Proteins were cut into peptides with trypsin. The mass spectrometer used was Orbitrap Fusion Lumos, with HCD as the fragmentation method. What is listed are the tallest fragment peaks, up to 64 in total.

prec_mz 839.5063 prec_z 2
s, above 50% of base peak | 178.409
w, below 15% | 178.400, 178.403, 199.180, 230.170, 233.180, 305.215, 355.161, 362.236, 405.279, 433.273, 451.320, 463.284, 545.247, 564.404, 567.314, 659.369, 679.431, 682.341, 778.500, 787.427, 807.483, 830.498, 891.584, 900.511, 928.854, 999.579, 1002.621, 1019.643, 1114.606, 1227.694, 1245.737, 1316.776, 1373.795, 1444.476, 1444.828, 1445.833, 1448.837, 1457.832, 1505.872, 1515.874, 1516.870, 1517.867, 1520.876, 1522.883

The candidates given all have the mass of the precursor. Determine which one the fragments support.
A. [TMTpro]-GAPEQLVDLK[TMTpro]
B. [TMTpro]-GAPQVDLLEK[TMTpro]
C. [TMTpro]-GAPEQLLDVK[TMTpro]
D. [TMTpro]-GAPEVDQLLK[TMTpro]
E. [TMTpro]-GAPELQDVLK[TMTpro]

[TMTpro]-GAPEQLVDLK[TMTpro], candidate A. b and y ion matches: 16 for A, 6 for B, 12 for C, 10 for D and 12 for E.

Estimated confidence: confident
What each peak is: tag ion (305.215), internal PEQ (355.161), b1 (362.236), a2 (405.279), b2 (433.273), y1 (451.320), y2 (564.404), internal PEQLV (567.314), b4 (659.369), y3 (679.431), internal PEQLVD (682.341), y4 (778.500), b5 (787.427), p-H2O++ (830.498), y5 (891.584), b6 (900.511), b7 (999.579), y6-NH3 (1002.621), y6 (1019.643), b8 (1114.606), b9 (1227.694), y8 (1245.737), y9 (1316.776)